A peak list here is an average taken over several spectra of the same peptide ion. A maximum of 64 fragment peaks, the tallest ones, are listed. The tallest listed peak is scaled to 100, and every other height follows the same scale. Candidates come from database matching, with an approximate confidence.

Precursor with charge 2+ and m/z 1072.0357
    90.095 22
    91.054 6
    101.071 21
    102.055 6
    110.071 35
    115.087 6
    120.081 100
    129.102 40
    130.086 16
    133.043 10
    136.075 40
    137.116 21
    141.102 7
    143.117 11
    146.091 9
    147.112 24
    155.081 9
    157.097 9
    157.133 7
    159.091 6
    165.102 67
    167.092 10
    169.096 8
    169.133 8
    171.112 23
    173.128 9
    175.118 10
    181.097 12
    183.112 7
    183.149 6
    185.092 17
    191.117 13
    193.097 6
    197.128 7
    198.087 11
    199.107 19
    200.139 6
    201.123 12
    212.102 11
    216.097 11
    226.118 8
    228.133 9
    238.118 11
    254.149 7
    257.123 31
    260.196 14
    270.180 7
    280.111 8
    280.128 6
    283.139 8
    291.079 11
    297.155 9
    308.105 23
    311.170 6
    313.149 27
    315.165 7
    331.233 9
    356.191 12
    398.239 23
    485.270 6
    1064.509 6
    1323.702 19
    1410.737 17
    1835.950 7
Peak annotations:
imm. F 120.081
imm. Y 136.075
y1-H2O 129.102
internal PTGG 313.149
y1 147.112
b2 308.105
y11 1323.702
y12 1410.737
y1-NH3 130.086
y2 260.196
internal TGG 216.097
internal TGG-H2O 198.087
imm. C(cam) 133.043
internal GGI 228.133
y3 331.233
a2 280.111
internal PAN 283.139
internal GGIS 315.165
y17 1835.950
Proposed peptides:
#1 FC[+57.0215]PTGGISPANYRDYLALK (prob. 90%)
Calculated monoisotopic mass: 2142.0568 Da; Protein: KHG/KDPG aldolase (eda, P0A955); Residues: 158-176; Species: Escherichia coli; Order taken from the database: F1-C2, P3-I7, P9-L16

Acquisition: In terms of species, the sample is from Escherichia coli. Fragmented by HCD.